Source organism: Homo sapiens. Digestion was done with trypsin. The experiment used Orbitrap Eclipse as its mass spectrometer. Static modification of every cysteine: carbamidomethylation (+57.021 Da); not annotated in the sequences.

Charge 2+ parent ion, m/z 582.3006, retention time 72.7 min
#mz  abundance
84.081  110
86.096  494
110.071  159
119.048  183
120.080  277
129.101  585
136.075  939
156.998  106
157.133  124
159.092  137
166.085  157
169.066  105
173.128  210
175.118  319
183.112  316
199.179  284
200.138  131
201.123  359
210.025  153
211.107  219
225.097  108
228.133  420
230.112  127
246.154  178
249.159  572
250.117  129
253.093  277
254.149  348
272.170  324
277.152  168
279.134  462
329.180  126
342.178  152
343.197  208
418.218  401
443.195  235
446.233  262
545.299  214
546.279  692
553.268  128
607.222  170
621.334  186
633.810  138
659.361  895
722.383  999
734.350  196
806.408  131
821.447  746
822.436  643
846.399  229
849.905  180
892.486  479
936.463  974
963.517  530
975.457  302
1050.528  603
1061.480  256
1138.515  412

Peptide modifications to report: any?
No, none to report.

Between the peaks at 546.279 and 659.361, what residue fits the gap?
The two peaks differ by 113.082; this matches leucine or isoleucine (L/I), residue mass 113.084.

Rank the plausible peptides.
* LNNYLQGWR - high

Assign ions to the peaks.
936.463: y7
136.075: imm. Y
659.361: y5
546.279: y4
822.436: y6
1050.528: y8
86.096: imm. L/I
228.133: b2
418.218: y3
175.118: y1
211.107: b2-NH3
342.178: b3
159.092: imm. W
200.138: a2

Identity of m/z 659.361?
m/z 659.361 represents y5, namely the last 5 residues (LQGWR), charge 1+.